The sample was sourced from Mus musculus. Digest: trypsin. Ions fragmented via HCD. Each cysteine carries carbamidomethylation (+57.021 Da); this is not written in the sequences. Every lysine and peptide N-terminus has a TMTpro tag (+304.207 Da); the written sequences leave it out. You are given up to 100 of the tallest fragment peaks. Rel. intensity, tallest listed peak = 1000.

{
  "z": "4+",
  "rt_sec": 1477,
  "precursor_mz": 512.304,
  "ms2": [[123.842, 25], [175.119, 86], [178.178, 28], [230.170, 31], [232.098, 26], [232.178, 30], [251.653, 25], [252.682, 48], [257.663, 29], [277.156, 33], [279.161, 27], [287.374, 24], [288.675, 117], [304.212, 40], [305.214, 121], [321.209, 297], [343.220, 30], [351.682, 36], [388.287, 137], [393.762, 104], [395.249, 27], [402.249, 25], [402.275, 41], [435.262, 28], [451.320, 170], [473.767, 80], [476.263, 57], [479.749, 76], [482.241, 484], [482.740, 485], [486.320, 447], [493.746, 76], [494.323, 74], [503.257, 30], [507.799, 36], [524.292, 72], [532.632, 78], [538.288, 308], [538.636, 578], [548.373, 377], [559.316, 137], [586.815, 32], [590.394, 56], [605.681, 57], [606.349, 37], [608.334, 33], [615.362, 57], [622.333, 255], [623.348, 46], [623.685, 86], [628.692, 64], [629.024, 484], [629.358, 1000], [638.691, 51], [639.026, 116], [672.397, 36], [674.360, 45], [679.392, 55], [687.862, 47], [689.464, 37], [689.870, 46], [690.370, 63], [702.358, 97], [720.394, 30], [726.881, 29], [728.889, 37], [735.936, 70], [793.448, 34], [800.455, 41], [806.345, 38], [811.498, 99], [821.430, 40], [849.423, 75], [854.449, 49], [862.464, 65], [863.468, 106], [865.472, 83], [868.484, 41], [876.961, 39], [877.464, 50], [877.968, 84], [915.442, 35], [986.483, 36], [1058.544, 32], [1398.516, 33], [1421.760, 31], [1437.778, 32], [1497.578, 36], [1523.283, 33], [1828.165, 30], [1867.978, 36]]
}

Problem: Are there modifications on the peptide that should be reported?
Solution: The answer is no.

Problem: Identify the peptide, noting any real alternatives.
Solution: RDLQEEPAPVRK, 99%

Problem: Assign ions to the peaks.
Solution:
mz,ion
288.675,b_2^2+
304.212,y_2^2+
305.214,whole tag
393.762,y_4-NH3^2+
402.275,y_4^2+
451.320,y_1
473.767,b_5^2+
486.320,y_6^2+
507.799,p-H2O^4+
532.632,b_11^3+
538.288,b_6^2+
559.316,b_2-NH3
586.815,b_7^2+
590.394,y_2-NH3
615.362,y_8^2+
622.333,b_8^2+
672.397,b_3-NH3
679.392,y_9^2+
689.464,y_3-NH3
720.394,b_10^2+
735.936,y_10^2+
793.448,y_11^2+
800.455,b_4-NH3
1058.544,b_6-NH3
1421.760,b_10-H2O

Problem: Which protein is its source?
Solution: Leucine-rich PPR motif-containing protein, mitochondrial (Lrpprc, Q6PB66), residues 66 to 77.

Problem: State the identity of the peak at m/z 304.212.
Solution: The annotation at m/z 304.212 is y_2^2+, which stands for the last 2 residues (RK), charge 2+.